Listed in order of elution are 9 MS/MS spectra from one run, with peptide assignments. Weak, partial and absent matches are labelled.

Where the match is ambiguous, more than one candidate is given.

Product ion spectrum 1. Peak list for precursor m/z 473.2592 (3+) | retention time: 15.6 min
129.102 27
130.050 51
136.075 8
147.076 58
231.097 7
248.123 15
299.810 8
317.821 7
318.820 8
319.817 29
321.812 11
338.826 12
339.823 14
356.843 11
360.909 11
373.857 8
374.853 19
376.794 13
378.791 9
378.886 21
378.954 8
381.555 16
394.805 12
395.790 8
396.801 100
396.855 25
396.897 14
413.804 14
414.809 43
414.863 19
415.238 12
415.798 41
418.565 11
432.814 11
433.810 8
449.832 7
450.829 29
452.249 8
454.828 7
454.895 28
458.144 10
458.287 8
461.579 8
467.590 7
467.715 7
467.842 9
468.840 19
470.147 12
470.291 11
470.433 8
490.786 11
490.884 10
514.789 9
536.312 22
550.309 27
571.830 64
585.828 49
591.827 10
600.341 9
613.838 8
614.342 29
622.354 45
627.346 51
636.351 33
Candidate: GGYRARPAKAAATQ
ID confidence: 0.90
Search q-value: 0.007 | From protein: Fibrinogen beta chain (FGB, P02675) | Neutral mass: 1416.756 Da
Explained peaks: y1+ at 147.076 | b13-H2O++ at 627.346 | y1-NH3+ at 130.050 | b12++ at 585.828 | b13++ at 636.351 | b11++ at 550.309 | y2+ at 248.123 | b10++ at 514.789 | immonium Y at 136.075 | y2-NH3+ at 231.097

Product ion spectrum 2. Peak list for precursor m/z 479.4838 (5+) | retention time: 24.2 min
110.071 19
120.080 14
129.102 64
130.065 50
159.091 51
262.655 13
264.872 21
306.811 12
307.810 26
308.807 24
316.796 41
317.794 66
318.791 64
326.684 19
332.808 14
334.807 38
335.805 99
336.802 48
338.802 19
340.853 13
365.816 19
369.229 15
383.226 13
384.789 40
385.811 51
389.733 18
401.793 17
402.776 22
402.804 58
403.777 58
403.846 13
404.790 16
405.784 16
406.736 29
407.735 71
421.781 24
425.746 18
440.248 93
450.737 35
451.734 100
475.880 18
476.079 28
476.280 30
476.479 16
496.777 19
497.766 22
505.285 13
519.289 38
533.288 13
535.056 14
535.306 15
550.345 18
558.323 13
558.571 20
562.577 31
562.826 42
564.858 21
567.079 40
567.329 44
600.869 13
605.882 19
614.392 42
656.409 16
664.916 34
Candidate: RNPRQINWTVLYRRKHKK
ID confidence: 0.90
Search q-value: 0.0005 | From protein: Large ribosomal subunit protein eL24 (RPL24, P83731) | Neutral mass: 2392.383 Da
Explained peaks: b7++ at 440.248 | y1-H2O+ at 129.102 | immonium W at 159.091 | y9++ at 614.392 | y10++ at 664.916 | parent-NH3^5 iso1 at 476.280 | parent-NH3^5 at 476.079 | y8++ at 564.858 | immonium H at 110.071 | y9-NH3++ at 605.882 | b5++ at 326.684 | parent-H2O^5 at 475.880 | parent-NH3^5 iso2 at 476.479 | y10-NH3++ at 656.409 | b6++ at 383.226 | b4++ at 262.655 | b8++ at 533.288

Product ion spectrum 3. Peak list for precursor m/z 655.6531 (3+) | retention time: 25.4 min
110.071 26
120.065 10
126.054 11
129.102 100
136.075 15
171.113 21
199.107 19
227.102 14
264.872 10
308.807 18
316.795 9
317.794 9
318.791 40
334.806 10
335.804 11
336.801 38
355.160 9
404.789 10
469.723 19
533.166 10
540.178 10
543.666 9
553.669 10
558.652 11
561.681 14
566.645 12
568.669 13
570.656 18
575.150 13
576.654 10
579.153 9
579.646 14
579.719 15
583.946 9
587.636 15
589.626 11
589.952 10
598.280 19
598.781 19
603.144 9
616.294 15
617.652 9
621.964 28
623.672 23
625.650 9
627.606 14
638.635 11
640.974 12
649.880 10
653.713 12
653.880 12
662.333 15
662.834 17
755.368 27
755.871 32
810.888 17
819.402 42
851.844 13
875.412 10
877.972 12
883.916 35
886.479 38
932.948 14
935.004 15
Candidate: TPEQWKSHRSYSCRVT
ID confidence: 0.90
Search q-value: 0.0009 | From protein: Immunoglobulin lambda constant 7 (IGLC7, A0M8Q6) | Neutral mass: 1963.937 Da
Explained peaks: y13++ at 819.402 | y14++ at 883.916 | y12++ iso1 at 755.871 | y15+++ at 621.964 | y12++ at 755.368 | immonium H at 110.071 | a2+ at 171.113 | b2+ at 199.107 | y10++ iso1 at 598.781 | y10++ at 598.280 | y11++ iso1 at 662.834 | y13-NH3++ at 810.888 | immonium Y at 136.075 | y11++ at 662.333 | y1+ at 120.065 | y14-NH3++ at 875.412 | int(PEQ) at 355.160

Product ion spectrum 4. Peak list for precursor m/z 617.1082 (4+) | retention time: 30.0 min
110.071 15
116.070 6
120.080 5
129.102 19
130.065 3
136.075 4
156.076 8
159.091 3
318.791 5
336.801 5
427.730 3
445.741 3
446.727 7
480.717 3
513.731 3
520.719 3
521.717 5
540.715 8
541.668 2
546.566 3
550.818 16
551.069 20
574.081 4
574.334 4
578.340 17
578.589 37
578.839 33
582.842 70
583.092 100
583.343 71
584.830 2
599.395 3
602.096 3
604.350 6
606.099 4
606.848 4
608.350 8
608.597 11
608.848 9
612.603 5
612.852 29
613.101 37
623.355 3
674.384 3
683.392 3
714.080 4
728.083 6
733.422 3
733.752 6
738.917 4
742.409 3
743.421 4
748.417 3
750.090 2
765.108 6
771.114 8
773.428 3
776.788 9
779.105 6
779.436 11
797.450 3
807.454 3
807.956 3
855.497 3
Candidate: LSKRNPRQINWTVLYRRKH
ID confidence: 0.90
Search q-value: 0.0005 | From protein: Large ribosomal subunit protein eL24 (RPL24, P83731) | Neutral mass: 2464.404 Da
Explained peaks: parent-NH3++++ iso1 at 613.101 | parent-NH3++++ at 612.852 | immonium H at 110.071 | y1+ at 156.076 | b10++ at 604.350 | b17+++ at 728.083 | parent-H2O++++ at 612.603 | b12-H2O++ at 738.917 | immonium Y at 136.075 | y11++ at 743.421 | y12++ iso1 at 807.956 | y6-NH3+ at 855.497 | y12++ at 807.454 | immonium W at 159.091 | y5-NH3+ at 742.409 | b13++ at 797.450

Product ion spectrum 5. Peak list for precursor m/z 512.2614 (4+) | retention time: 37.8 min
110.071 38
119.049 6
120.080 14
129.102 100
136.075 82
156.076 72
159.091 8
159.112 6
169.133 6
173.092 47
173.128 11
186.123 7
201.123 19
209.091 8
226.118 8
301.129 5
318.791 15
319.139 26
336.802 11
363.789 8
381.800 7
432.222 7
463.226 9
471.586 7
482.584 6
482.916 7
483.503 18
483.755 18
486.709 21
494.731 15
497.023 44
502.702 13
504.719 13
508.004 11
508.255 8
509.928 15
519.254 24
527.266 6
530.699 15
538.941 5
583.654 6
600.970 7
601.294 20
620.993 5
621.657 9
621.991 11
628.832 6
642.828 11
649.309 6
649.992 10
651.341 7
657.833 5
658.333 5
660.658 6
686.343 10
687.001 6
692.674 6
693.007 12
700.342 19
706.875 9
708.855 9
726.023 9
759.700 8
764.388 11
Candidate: DIRSEYKRMYGKSLYH
ID confidence: 0.90
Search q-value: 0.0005 | From protein: Annexin A11 (ANXA11, P50995) | Neutral mass: 2045.016 Da
Explained peaks: immonium Y at 136.075 | y1+ at 156.076 | immonium H at 110.071 | y2+ at 319.139 | y4+ at 519.254 | b5+ at 601.294 | a2+ at 201.123 | b11++ at 700.342 | y15++++ iso1 at 483.755 | y15++++ at 483.503 | b12+++ at 509.928 | parent-NH3++++ at 508.004 | b12++ at 764.388 | parent-NH3++++ iso1 at 508.255 | y3+ at 432.222 | y11+++ iso1 at 482.916 | y11+++ at 482.584 | b13+++ at 538.941 | y2-H2O+ at 301.129

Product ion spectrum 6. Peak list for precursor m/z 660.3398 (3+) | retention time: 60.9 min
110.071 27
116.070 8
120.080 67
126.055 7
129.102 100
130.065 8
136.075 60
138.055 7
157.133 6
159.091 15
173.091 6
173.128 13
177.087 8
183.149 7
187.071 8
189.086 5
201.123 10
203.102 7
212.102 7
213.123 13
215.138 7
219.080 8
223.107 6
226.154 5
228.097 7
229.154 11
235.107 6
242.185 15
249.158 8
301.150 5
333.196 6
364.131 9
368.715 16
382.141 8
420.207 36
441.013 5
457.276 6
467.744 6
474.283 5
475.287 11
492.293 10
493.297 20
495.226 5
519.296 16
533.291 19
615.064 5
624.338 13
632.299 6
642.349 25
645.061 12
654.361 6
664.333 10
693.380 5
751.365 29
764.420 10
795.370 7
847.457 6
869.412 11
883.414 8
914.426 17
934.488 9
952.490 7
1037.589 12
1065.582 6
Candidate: FRKNFATSLYSMIKGDT
ID confidence: 0.99
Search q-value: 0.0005 | From protein: Annexin A5 (ANXA5, P08758) | Neutral mass: 1977.998 Da
Explained peaks: immonium F at 120.080 | immonium Y at 136.075 | y4+ at 420.207 | y7+ at 751.365 | y5+ at 533.291 | y8+ at 914.426 | a9+ at 1037.589 | b6+ at 764.420 | y6+ at 664.333 | int(YSM-H2O) at 364.131 | b8-H2O+ at 934.488 | int(YSM) at 382.141 | b8+ at 952.490 | b8-H2O++ at 467.744 | b7-H2O+ at 847.457 | b9+ at 1065.582 | int(KGD) at 301.150 | int(LYSM) at 495.226 | b5+ at 693.380

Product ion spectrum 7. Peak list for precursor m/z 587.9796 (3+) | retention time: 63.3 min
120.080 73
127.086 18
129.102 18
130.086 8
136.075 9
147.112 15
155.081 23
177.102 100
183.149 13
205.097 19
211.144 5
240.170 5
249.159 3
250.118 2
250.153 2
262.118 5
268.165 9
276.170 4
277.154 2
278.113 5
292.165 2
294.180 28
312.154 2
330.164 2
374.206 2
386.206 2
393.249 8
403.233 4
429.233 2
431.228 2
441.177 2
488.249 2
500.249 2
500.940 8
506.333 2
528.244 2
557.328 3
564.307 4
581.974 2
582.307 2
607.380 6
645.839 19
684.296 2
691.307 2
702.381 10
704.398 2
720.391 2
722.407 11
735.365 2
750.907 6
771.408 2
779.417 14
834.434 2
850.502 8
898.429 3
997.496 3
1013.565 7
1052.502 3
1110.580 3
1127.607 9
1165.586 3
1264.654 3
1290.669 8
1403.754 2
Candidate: GFGPIYNYKDTIVFK
ID confidence: 0.99
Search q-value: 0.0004 | From protein: C4b-binding protein alpha chain (C4BPA, P04003) | Neutral mass: 1760.917 Da
Explained peaks: a2+ at 177.102 | immonium F at 120.080 | y2+ at 294.180 | int(GP) at 155.081 | y10++ at 645.839 | b2+ at 205.097 | int(GP-CO) at 127.086 | y1-H2O+ at 129.102 | y1+ at 147.112 | y13++ at 779.417 | int(PI-CO) at 183.149 | y6+ at 722.407 | y11++ at 702.381 | immonium Y at 136.075 | y9+ at 1127.607 | int(GPI) at 268.165 | y12+++ at 500.940 | y7+ at 850.502 | y10+ at 1290.669 | y3+ at 393.249 | y1-NH3+ at 130.086 | y8+ at 1013.565 | y12++ at 750.907 | y5+ at 607.380 | int(YN) at 278.113 | int(PI) at 211.144 | b3+ at 262.118 | y9++ at 564.307 | y2-H2O+ at 276.170 | y9-NH3+ at 1110.580 | parent-NH3+++ at 582.307 | int(DTIV) at 429.233 | int(DTI) at 330.164 | int(PIYN) at 488.249 | y4+ at 506.333 | int(DTI-H2O) at 312.154 | int(YN-CO) at 250.118 | int(YK) at 292.165 | int(GPIY) at 431.228 | int(PIY) at 374.206 | y2-NH3+ at 277.154 | y11+ at 1403.754 | y6-H2O+ at 704.398 | int(YNY) at 441.177 | parent-H2O+++ at 581.974

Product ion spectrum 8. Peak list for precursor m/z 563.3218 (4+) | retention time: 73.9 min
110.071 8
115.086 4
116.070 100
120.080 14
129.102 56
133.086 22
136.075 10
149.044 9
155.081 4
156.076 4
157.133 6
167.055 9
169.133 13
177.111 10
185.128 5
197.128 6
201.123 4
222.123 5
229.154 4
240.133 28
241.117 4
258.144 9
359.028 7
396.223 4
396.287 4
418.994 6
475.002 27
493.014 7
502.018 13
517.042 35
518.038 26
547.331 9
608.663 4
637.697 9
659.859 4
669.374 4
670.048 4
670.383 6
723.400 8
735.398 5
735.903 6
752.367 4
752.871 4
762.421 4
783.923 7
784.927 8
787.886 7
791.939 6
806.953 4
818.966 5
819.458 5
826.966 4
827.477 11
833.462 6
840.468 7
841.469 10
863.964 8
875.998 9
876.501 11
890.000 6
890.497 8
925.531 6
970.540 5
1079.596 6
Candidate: KEPGLQIWRVEKFDLVPVP
ID confidence: 0.60
Neutral mass: 2249.258 Da
Explained peaks: y1+ at 116.070 | b2-H2O+ at 240.133 | immonium F at 120.080 | b2+ at 258.144 | b14++ at 863.964 | y2-H2O+ at 197.128 | int(PGLQ) at 396.223 | b2-NH3+ at 241.117 | b11-H2O++ at 659.859

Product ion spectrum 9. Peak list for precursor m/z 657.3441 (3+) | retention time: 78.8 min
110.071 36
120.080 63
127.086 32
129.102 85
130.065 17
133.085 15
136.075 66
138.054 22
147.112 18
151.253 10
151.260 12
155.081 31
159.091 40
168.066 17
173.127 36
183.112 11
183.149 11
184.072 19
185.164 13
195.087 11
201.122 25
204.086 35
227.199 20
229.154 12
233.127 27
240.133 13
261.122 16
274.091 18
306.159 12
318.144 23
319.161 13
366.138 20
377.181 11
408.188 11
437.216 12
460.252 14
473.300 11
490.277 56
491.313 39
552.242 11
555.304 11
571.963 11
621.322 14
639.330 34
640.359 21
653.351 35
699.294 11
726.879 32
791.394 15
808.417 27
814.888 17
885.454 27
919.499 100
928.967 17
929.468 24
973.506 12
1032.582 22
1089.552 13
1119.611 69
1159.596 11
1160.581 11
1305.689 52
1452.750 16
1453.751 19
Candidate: LSGPYFWSLPSRFLGDK
ID confidence: 0.99
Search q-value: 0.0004 | From protein: Basement membrane-specific heparan sulfate proteoglycan core protein (HSPG2, P98160) | Neutral mass: 1969.010 Da
Explained peaks: y8+ at 919.499 | y1-H2O+ at 129.102 | y10+ at 1119.611 | immonium Y at 136.075 | immonium F at 120.080 | y11+ at 1305.689 | immonium W at 159.091 | a2+ at 173.127 | y11++ at 653.351 | y12++ at 726.879 | int(GP-CO) at 127.086 | int(GP) at 155.081 | int(PY-CO) at 233.127 | y15++ at 885.454 | y13++ at 808.417 | b2+ at 201.122 | y16++ iso1 at 929.468 | int(GPY) at 318.144 | y9+ at 1032.582 | y12+ iso1 at 1453.751 | y1+ at 147.112 | y16++ at 928.967 | int(PY) at 261.122 | y12+ at 1452.750 | y8++ at 460.252 | b3-H2O+ at 240.133 | y3+ at 319.161 | int(PYF) at 408.188 | b2-H2O+ at 183.112

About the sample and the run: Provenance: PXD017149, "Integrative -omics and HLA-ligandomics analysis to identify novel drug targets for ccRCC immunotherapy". The material is from Homo sapiens. Sample details: material: tumor tissue; clinical group: clear cell renal cell carcinoma; extract: HLA class II peptides (Tü39 and L243 immunoprecipitation). Sample preparation did not include digestion with a protease. The spectra come from LTQ Orbitrap, and fragmentation was by HCD.